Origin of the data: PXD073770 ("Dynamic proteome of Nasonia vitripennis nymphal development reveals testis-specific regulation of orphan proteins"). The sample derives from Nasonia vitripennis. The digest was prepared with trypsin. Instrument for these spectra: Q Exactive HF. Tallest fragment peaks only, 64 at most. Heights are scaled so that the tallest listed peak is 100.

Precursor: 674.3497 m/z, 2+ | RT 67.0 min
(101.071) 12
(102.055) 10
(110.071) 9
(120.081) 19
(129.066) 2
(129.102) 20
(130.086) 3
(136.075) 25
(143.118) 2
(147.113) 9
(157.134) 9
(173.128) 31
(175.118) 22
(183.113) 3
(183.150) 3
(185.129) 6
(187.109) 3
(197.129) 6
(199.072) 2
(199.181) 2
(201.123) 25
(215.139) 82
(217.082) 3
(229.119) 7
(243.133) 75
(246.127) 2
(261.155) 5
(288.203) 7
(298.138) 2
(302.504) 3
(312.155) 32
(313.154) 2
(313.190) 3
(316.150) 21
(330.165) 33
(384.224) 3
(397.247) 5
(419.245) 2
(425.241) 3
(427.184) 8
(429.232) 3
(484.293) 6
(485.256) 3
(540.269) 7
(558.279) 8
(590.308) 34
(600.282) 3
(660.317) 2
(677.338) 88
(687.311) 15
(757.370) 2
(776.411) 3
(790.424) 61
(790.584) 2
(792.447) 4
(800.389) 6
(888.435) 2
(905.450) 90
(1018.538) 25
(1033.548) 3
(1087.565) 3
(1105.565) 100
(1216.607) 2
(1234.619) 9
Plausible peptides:
1. LESLDLSGNMIR (0.99)
PTMs: none; Calculated mass: 1346.6864 Da; Intensity explained: 79%; Bonds covered: 10 of 11; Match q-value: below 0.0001; Source protein: Uncharacterized protein (100118179, A0A7M7G8H8); Protein positions: 139-150; Precursor neutral mass: 1346.685 Da; Residues whose order the peaks leave open: G8-N9
Fragment annotation: 102.055 (E immonium) | 173.128 (int SL-CO) | 175.118 (y1+) | 183.113 (int SL-H2O) | 199.072 (int ES-H2O) | 201.123 (int SL) | 215.139 (a2+) | 217.082 (int ES) | 229.119 (int LD) | 243.133 (b2+) | 288.203 (y2+) | 298.138 (int SLD-H2O) | 312.155 (b3-H2O+) | 316.150 (int SLD) | 330.165 (b3+) | 419.245 (y3+) | 425.241 (b4-H2O+) | 429.232 (int SLDL) | 540.269 (b5-H2O+) | 558.279 (b5+) | 590.308 (y5+) | 660.317 (y6-NH3+) | 677.338 (y6+) | 790.424 (y7+) | 888.435 (y8-NH3+) | 905.450 (y8+) | 1018.538 (y9+) | 1087.565 (y10-H2O+) | 1105.565 (y10+) | 1216.607 (y11-H2O+) | 1234.619 (y11+)